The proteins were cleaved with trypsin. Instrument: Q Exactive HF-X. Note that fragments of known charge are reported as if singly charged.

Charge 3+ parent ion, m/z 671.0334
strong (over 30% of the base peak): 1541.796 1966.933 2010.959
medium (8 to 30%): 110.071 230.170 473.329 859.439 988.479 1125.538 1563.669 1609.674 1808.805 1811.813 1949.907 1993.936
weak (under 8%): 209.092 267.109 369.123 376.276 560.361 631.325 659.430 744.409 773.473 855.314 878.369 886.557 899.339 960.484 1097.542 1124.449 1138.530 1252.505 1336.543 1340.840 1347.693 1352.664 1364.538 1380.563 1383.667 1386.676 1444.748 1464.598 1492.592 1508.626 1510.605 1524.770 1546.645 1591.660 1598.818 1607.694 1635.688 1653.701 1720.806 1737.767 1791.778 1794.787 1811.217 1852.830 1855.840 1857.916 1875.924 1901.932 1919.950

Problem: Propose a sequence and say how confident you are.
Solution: {"[+229.1629]-SEQGLDEHINVSPK[+229.1629]": "99%"}

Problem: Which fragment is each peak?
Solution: 110.071 imm H | 230.170 tag ion | 376.276 y(1) | 473.329 y(2) | 560.361 y(3) | 631.325 b(4) | 659.430 y(4) | 744.409 b(5) | 773.473 y(5) | 859.439 b(6) | 886.557 y(6) | 960.484 a(7) | 988.479 b(7) | 1097.542 a(8) | 1125.538 b(8) | 1352.664 b(10)

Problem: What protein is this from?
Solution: Sciellin (SCEL, O95171), residues 464 to 477.

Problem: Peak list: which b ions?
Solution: b4, b5, b6, b7, b8 and b10.